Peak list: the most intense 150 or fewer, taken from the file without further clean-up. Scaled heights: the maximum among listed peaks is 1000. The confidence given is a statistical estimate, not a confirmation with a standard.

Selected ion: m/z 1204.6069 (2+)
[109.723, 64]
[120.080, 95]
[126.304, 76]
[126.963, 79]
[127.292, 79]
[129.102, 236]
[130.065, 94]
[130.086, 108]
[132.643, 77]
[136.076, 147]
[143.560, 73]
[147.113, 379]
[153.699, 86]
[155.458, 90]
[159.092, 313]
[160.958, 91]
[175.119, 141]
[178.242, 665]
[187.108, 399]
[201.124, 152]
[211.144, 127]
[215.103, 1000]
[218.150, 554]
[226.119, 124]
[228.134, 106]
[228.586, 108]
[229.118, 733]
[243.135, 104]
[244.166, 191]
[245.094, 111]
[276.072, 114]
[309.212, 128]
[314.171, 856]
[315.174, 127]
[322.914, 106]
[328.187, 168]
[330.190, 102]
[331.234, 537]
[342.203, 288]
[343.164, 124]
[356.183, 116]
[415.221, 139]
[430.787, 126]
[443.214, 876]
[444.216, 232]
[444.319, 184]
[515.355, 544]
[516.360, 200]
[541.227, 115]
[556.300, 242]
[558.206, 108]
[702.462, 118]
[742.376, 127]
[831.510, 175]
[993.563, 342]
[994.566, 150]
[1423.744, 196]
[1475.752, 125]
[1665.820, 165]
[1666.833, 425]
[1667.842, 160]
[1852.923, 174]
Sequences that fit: {"DVVELWNETDNVYESVAIIAK via the M+1 peak": "55%", "DVVELWDETDNVYESVAIIAK": "35%"}
The evidence is split between these peptides.
What each peak is (top candidate): 215.103 = b2; 443.214 = b4; 314.171 = b3; 229.118 = int(VE); 218.150 = y2; 515.355 = y5; 331.234 = y3; 1666.833 = y15 iso1; 187.108 = a2; 147.113 = y1; 993.563 = y9; 159.092 = immonium W; 342.203 = int(VEL); 556.300 = b5; 129.102 = y1-18; 444.216 = b4 iso1; 516.360 = y5 iso1; 444.319 = y4; 328.187 = int(VVE); 1665.820 = y15; 1667.842 = y15 iso2; 201.124 = y2-17; 994.566 = y9 iso1; 136.076 = immonium Y; 415.221 = a4; 742.376 = b6; 315.174 = b3 iso1; 130.086 = y1-17; 243.135 = int(EL)

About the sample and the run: Organism of origin: Prevotella intermedia ATCC 25611 = DSM 20706. Protease: trypsin. Data acquired on Orbitrap Fusion Lumos.